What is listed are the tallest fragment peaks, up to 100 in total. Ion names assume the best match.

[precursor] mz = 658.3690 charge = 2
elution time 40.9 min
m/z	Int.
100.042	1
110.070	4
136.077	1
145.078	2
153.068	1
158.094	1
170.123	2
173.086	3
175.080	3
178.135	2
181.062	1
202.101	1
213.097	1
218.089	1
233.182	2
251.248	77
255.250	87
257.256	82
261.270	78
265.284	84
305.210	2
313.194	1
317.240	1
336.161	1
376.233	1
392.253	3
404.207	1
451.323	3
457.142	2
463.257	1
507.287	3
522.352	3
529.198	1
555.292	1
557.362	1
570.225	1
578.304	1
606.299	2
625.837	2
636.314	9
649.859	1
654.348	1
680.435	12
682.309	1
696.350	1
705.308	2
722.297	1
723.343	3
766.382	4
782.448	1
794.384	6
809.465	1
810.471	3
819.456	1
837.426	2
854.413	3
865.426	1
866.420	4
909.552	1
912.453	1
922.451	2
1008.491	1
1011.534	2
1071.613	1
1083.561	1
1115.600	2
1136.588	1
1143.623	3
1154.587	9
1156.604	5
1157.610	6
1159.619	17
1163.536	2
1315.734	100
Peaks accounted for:
451.323,y1
522.352,y2
680.435,y4
809.465,y5
392.253,b1
636.314,b3
723.343,b4
794.384,b5
865.426,b6
837.426,a6
649.859,precursor-NH3++
1315.734,precursor
Call: (tmtpro)-SDESAAK(tmtpro) - 0.90
Theoretical neutral mass: 1314.7276 Da; Cleavages seen: 6 of 6; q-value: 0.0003

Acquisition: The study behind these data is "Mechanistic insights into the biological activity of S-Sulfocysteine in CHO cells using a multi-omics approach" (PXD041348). This sample is of Cricetulus griseus origin. Conditions of this sample: run type: fraction series; strain: CHO-K1 GS; material: cells; extract: tryptic peptides, high pH reversed-phase fraction; fraction: fraction 1. Proteolytic enzyme: trypsin. Spectra from timsTOF Pro.